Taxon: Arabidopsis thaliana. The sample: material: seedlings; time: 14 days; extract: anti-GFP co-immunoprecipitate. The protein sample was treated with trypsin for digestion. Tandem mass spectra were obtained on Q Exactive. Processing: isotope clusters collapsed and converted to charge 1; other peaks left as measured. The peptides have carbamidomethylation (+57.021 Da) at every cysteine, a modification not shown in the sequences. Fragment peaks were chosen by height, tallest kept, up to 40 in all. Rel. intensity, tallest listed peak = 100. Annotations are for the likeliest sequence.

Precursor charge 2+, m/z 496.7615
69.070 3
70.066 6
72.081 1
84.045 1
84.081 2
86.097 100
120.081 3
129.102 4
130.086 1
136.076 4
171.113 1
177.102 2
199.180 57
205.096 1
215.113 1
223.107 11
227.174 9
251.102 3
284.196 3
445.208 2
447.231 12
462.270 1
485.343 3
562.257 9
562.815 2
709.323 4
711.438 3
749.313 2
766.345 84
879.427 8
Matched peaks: no assignments
Best hit: unidentified
Precursor neutral mass: 991.508 Da